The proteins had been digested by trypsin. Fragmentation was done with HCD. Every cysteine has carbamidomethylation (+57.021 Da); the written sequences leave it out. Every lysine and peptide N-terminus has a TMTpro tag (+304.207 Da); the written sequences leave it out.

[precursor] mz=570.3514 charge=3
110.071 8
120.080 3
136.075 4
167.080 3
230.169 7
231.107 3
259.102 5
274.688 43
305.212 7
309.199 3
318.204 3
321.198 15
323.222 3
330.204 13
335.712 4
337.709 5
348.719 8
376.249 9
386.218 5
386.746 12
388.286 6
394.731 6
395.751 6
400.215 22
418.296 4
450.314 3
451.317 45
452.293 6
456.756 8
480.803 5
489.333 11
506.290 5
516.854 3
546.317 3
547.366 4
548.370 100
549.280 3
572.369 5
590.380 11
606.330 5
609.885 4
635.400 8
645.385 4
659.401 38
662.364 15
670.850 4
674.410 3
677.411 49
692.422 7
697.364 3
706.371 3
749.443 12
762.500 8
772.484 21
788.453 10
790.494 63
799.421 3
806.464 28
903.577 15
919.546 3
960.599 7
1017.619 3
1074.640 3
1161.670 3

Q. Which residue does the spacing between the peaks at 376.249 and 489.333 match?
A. Observed 113.084, residue mass 113.084, matched to leucine or isoleucine (L/I).

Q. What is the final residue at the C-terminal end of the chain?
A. K, that is, lysine.

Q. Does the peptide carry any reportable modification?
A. No reportable modification.

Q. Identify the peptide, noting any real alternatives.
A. AITSLLGGGSPK
Certainty: 0.99

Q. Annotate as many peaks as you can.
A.
y2 548.370
b5 790.494
b4 677.411
y1 451.317
y2(2+) 274.688
b4-18 659.401
y6 806.464
b5-18 772.484
b6 903.577
y5 749.443
b3 590.380
b2 489.333
y6-18 788.453
b1 376.249
y3 635.400
a5 762.500
y4 692.422
b7 960.599
cleaved tag 305.212
y6-18(2+) 394.731
y4-18(2+) 337.709
internal-GGGS 259.102
b3-18 572.369
y7 919.546
y3-18(2+) 309.199
y3(2+) 318.204
b9 1074.640
y4-18 674.410
b8 1017.619
b10 1161.670

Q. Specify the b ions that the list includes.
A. b1, b2, b3, b4, b5, b6, b7, b8, b9 and b10.

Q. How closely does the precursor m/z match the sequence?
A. With a calculated m/z of 570.3533, the error comes to -3.3 ppm.

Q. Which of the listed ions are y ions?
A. y1, y2, y3, y4, y5, y6 and y7.

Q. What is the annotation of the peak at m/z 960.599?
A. m/z 960.599: b7, the first 7 residues (AITSLLG), charge 1+.